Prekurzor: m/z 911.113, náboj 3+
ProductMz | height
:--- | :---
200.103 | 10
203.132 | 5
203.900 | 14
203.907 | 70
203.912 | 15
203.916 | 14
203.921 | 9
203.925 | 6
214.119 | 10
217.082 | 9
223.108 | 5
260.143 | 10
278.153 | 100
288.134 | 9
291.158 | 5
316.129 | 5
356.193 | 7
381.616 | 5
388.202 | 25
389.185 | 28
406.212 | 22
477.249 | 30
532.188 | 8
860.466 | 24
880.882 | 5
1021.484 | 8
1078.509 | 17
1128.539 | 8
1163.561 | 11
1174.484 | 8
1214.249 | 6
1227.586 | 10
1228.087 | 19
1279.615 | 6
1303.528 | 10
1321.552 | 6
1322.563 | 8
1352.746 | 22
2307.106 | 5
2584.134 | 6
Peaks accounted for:
ion	m/z
y2 +MK	278.153
y3 +Q	406.212
y4 +A	477.249
y8	860.466
b2 +TD	217.082
b5 +DEA	532.188
b10	1174.484
b11 +E	1303.528
b18 2+	1021.484
b19 2+ +N	1078.509
b21 2+ +VA	1163.561
b22 2+ +Q	1227.586
y2-H2O	260.143
y3-H2O	388.202
y3-NH3	389.185
internal AQ	200.103
internal NV	214.119
b22 2+ isotope	1228.087
Top candidate: TDDEAVEREEEAIRLDGLNVAQMK
Match confidence: probable, 90%
Elemental formula: C112H187N33O44S
Monoisotopic mass: 2730.3130 Da
Matched intensity: 60%
Cleavages seen: 10 of 23
Residues the ladder does not order: T1-D2, D3-A5, V6-E10, A12-D16, G17-L18, M23-K24

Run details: Proteolytic enzyme: trypsin. The instrument was Q Exactive.